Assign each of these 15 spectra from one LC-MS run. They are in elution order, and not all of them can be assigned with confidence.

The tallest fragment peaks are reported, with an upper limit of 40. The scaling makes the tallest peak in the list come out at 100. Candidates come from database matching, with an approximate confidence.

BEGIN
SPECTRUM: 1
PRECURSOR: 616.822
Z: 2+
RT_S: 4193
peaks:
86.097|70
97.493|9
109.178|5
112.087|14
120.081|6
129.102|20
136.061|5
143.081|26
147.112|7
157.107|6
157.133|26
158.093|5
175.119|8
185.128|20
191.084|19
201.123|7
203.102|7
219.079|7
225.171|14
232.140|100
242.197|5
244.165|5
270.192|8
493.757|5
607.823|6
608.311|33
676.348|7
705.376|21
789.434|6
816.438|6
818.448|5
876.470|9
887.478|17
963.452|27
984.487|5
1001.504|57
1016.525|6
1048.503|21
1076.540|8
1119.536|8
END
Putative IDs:
1) RLPENLYN[+0.9840]GR (high)
Residues the ladder does not order: P3-N8
Ions assigned:
  232.140 y2
  86.097 imm L/I
  1001.504 b8
  608.311 precursor-NH3++
  963.452 y8
  112.087 imm R-NH3
  270.192 b2
  1076.540 y9
  175.119 y1
  157.107 y1-H2O
  607.823 precursor-H2O++
  242.197 a2
  158.093 y1-NH3

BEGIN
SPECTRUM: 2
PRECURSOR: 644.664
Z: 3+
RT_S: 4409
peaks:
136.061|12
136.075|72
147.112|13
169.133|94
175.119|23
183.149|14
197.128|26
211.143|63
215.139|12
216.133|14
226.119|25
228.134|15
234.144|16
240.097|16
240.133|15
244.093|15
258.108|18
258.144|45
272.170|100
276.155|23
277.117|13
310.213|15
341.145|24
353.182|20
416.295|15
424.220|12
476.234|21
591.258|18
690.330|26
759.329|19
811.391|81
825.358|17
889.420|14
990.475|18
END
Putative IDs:
1) IPVPQDKYTAQVDAEEK isolated at M+1 (very high)
Species: Macaca mulatta
Residues the ladder does not order: I1-P2, P4-Y8, A10-Q11, A14-E15
Ions assigned:
  169.133 int(PV-CO)
  811.391 y14++
  136.075 imm Y
  211.143 b2
  258.144 y2-H2O
  690.330 y6
  197.128 int(PV)
  226.119 int(PQ)
  341.145 int(PQD)
  276.155 y2
  476.234 y4
  990.475 y9
  591.258 y5
  310.213 b3
  228.134 int(QV)
  244.093 int(QD)
  889.420 y8
  183.149 a2
  147.112 y1

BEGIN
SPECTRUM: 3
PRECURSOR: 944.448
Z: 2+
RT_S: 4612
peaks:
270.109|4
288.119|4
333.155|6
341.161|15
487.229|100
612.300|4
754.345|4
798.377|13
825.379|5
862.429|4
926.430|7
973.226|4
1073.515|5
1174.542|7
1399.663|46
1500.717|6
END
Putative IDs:
1) GTEVTPQTFTAGSQGSYR isolated at M+1 (high)
Residues the ladder does not order: G1-E3, P6-Q7, G12-R18
Ions assigned:
  1399.663 y13
  926.430 y9
  1174.542 y11
  1500.717 y14
  1073.515 y10
  825.379 y8
  270.109 b3-H2O
  754.345 y7
  288.119 b3

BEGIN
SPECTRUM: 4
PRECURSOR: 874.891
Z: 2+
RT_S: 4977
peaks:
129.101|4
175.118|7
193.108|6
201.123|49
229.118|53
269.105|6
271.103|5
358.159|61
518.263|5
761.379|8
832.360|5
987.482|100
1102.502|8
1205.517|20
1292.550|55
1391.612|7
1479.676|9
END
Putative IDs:
1) DLEVSCDPESGGSQGLR (very high)
Residues the ladder does not order: D1-L2, P8-E9, S10-L16
Ions assigned:
  987.482 y10
  358.159 b3
  1292.550 y13
  229.118 b2
  201.123 a2
  1205.517 y12
  761.379 y8
  1102.502 y11
  1391.612 y14
  175.118 y1

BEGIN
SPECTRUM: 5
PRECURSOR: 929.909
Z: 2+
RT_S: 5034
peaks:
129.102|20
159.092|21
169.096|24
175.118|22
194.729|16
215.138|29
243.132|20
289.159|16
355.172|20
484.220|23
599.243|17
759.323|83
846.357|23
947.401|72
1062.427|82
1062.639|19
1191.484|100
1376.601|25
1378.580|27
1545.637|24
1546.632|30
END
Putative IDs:
1) ELAPAWEDTSPEQ[+0.9840]DNR (high)
2) ELAPAWEDTSPEQDN[+0.9840]R (very low)
Too few site-determining ions to place the modification firmly.
Residues the ladder does not order: E1-L2, P4-E7, P11-D14
Ions assigned (best match):
  759.323 y6
  1062.427 y9
  947.401 y8
  1546.632 y13 13C
  215.138 a2
  169.096 int(AP)
  1545.637 y13
  846.357 y7
  484.220 int(PAWE)
  175.118 y1
  159.092 imm W
  243.132 b2
  355.172 int(PAW)
  599.243 int(PAWED)
  289.159 y2

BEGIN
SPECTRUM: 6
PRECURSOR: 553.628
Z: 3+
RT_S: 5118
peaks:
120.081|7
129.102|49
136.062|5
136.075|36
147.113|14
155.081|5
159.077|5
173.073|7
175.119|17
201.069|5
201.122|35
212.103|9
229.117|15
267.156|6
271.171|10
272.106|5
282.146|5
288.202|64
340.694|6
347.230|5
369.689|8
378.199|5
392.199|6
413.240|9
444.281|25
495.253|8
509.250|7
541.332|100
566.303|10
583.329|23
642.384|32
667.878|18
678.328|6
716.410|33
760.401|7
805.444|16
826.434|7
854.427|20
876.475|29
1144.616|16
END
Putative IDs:
1) SKRPNPCAYTPPSLK (very high)
Residues the ladder does not order: S1-N5, S13-L14
Ions assigned:
  541.332 y5
  129.102 y1-H2O
  136.075 imm Y
  201.122 int(SL)
  642.384 y6
  876.475 y8
  444.281 y4
  583.329 b5
  854.427 b8
  805.444 y7
  147.113 y1
  271.171 y5++
  566.303 b5-NH3
  212.103 int(PN)
  826.434 a8
  509.250 b9++
  173.073 int(PC-CO)
  392.199 b7++
  340.694 b6++
  282.146 int(PPS)
  272.106 int(PCA)
  201.069 int(PC)
  347.230 y3

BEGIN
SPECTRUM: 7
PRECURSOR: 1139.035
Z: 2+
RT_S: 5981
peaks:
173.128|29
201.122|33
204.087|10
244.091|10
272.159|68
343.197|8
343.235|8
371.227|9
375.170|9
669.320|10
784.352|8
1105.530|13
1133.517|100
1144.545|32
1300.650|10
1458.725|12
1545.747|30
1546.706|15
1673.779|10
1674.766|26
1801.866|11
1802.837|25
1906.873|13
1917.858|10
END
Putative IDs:
1) SLAVCEESSARPGGESLQDQTL (high)
Species: Macaca mulatta
Residues the ladder does not order: S1-L2, C5-E6, S9-A10, P12-L17, D19-L22
Ions assigned:
  1133.517 b11
  272.159 b3
  201.122 b2
  1144.545 y11
  1545.747 y15
  173.128 a2
  1674.766 y16
  1105.530 a11
  1906.873 y18
  1458.725 y14
  1801.866 b18
  1673.779 b17
  244.091 int(QD)
  1300.650 y12
  371.227 b4
  343.235 a4
  343.197 y3-H2O

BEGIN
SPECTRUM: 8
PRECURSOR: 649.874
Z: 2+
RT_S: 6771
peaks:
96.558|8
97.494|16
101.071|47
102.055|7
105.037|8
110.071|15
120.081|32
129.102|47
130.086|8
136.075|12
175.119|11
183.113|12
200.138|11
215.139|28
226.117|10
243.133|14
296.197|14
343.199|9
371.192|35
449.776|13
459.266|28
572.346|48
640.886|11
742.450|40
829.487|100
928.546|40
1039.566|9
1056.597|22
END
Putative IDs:
1) LEQVSGIIGNLR (very high)
Residues the ladder does not order: L1-E2, G6-I7, G9-L11
Ions assigned:
  829.487 y8
  572.346 y5
  101.071 imm Q
  928.546 y9
  742.450 y7
  371.192 b3
  459.266 y4
  215.139 a2
  1056.597 y10
  243.133 b2
  175.119 y1
  343.199 a3
  1039.566 y10-NH3
  102.055 imm E

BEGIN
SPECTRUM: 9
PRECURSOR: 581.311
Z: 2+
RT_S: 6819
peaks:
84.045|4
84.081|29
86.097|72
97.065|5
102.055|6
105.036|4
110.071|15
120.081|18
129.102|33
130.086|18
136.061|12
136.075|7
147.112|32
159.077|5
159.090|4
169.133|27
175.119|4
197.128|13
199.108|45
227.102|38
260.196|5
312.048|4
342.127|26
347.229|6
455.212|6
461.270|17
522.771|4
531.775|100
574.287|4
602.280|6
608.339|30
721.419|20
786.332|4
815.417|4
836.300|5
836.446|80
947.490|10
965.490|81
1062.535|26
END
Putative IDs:
1) VPEDLFNSLK (moderate)
Ions assigned:
  531.775 y9++
  965.490 y8
  836.446 y7
  86.097 imm L/I
  199.108 int(PE-CO)
  227.102 int(PE)
  129.102 y1-H2O
  147.112 y1
  608.339 y5
  84.081 imm K-NH3
  169.133 a2
  342.127 int(PED)
  1062.535 y9
  721.419 y6
  120.081 imm F
  130.086 y1-NH3
  461.270 y4
  197.128 b2
  947.490 y8-H2O
  102.055 imm E
  455.212 int(PEDL)
  347.229 y3
  602.280 int(PEDLF)
  260.196 y2
  84.045 imm E-H2O
  522.771 y9-H2O++

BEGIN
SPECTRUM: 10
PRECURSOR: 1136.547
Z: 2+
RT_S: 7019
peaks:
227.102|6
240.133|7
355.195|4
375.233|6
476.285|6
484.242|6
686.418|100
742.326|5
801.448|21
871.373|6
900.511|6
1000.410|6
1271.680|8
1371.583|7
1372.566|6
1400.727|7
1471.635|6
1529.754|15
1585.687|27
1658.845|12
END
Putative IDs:
1) SGDPKEEEEEELVDPLTTVR (high)
Species: Rattus norvegicus
Residues the ladder does not order: S1-E7, E10-L12, P15-L16, T18-R20
Ions assigned:
  686.418 y6
  801.448 y7
  1529.754 y13
  1271.680 y11
  1400.727 y12
  900.511 y8
  1471.635 b13
  476.285 y4
  1372.566 b12
  484.242 int(PKEE)
  375.233 y3
  742.326 int(PKEEEE)
  355.195 int(PKE)

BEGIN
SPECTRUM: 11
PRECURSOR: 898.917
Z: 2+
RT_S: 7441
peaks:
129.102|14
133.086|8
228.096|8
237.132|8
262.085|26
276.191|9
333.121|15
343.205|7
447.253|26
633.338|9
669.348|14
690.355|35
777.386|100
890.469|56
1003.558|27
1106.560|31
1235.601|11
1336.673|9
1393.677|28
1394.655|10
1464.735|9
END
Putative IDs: not identified

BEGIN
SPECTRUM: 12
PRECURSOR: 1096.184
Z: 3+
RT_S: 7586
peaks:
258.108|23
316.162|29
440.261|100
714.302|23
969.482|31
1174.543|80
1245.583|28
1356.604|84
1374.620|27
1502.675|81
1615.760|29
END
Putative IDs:
1) QRDQGEVGVEEEPFALGAEASNFQ[+0.9840]QEPAPR (very low)
2) QRDQGEVGVEEEPFALGAEASNFQQ[+0.9840]EPAPR (very low)
3) QRDQGEVGVEEEPFALGAEASN[+0.9840]FQQEPAPR (very low)
Too few site-determining ions to place the modification firmly.
Ions assigned (best match):
  440.261 y4
  1356.604 b12
  1502.675 y14
  1174.543 y10
  969.482 b9
  1615.760 y15
  316.162 int(PFA)
  1245.583 y11
  1374.620 y12
  714.302 b6
  258.108 int(Q[+0.9840]Q)

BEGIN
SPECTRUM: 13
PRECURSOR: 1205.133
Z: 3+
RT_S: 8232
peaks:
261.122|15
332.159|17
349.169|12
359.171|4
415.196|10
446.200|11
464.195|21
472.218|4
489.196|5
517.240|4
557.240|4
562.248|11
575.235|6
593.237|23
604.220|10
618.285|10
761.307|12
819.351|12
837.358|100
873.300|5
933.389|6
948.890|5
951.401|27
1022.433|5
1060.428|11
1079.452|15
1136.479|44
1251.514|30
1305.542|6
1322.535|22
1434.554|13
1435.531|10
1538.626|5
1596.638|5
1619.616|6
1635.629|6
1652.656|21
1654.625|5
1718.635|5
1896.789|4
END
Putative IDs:
1) GQPYATEWSDDESGNPFGGS[+79.9663]EAN[+0.9840]GGANPFEDDSK (high)
Species: Macaca mulatta
Residues the ladder does not order: G1-Y4, E7-E21, P28-F29, D32-K34
Ions assigned:
  837.358 y7
  1136.479 y11
  1251.514 y12
  951.401 y8
  593.237 y5
  1322.535 y13
  464.195 y4
  332.159 int(PYA)
  1079.452 y10
  261.122 int(PY)
  1434.554 y14-NH3
  819.351 y7-H2O
  349.169 y3
  446.200 b4
  562.248 int(PYATE)
  604.220 int(PFEDD)
  618.285 b6
  575.235 y5-H2O
  933.389 y8-H2O
  1619.616 b15-H2O
  1022.433 y9
  489.196 int(PFED)
  359.171 int(NPF)
  517.240 b5

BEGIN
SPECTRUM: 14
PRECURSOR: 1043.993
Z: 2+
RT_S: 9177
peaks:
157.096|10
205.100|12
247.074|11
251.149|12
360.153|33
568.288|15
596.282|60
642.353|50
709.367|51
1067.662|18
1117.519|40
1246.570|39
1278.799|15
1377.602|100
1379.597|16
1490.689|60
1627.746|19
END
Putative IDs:
1) MDIVHLMETNMEPLQER isolated at M+1 (very high)
Residues the ladder does not order: M1-D2, T9-E12, P13-R17
Ions assigned:
  1377.602 y11
  596.282 b5
  1490.689 y12
  709.367 b6
  642.353 y5
  1117.519 y9
  1246.570 y10
  360.153 b3
  1627.746 y13
  568.288 a5
  251.149 int(HL)
  247.074 b2

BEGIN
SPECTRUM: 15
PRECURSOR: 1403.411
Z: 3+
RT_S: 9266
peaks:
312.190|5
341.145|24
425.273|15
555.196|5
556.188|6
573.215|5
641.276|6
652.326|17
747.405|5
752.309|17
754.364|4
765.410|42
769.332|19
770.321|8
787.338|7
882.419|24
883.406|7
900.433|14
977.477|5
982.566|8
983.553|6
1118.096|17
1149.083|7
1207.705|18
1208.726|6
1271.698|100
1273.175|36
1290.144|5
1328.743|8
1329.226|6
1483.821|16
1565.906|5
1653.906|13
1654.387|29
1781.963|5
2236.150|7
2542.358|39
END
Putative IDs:
1) QAEEDLTLPQDPTIIPPLPLQDTDLSSAPKPVAAATTVPR isolated at M+2 (high)
Species: Macaca mulatta
Residues the ladder does not order: Q1-D5, L6-T7, P9-D11, P12-I15, P16-L18, P19-D22, T23-D24, L25-A28, P29-K30, P31-R40
Ions assigned:
  1271.698 y25++
  2542.358 y25
  882.419 b8-H2O
  341.145 int(PQD)
  769.332 b7-H2O
  1207.705 y12
  1118.096 y22++
  652.326 int(PQDPTI)
  1483.821 y29++
  425.273 int(LTLP)
  900.433 b8
  1653.906 y32++
  982.566 y10
  770.321 b7-NH3
  883.406 b8-NH3
  787.338 b7
  556.188 b5-NH3
  312.190 int(TLP)
  1781.963 y18
  573.215 b5
  1565.906 y16
  555.196 b5-H2O

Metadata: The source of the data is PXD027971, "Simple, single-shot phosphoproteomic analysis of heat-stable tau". The study's record names Macaca mulatta and Rattus norvegicus. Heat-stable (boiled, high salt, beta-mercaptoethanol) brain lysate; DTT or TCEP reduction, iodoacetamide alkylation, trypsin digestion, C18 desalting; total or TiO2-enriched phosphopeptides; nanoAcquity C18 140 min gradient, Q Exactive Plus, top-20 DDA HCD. Experimental condition: material: dorsolateral prefrontal cortex; time: 7 years of age; age group: young; extract: heat-stable fraction, total lysate (unenriched). Protease used: trypsin.